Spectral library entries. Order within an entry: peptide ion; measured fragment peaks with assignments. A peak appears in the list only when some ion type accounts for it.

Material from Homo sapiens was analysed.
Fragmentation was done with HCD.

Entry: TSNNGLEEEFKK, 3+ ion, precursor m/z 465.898
647.82;100 <y11++>
604.30;90 <y10++>
460.23;33 <prec-NH3+++>
161.09;32 <a2+>
189.09;31 <b2+>
459.89;30 <prec-H2O+++>
809.40;29 <y6+>
547.28;28 <y9++>
595.79;25 <y10-NH3++>
639.31;18 <y11-NH3++>
680.36;17 <y5+>
474.19;12 <b5+>
129.10;11 <y1-H2O+>
147.11;10 <y1+>
490.26;9 <y8++>
396.20;9 <y6-H2O++>
979.51;8 <y8+>
638.82;8 <y11-H2O++>
587.28;8 <b6+>
Match confidence: very high

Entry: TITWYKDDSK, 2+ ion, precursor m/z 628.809
187.14;100 <a2+>
1042.48;63 <y8+>
234.14;43 <y2+>
755.35;38 <y6+>
129.10;35 <y1-H2O+>
215.14;32 <b2+>
521.74;30 <y8++>
941.43;23 <y7+>
592.29;19 <y5+>
1023.48;15 <b8+>
288.13;13 <y5-NH3++>
316.19;13 <b3+>
147.11;12 <y1+>
464.19;9 <y4+>
Match confidence: very high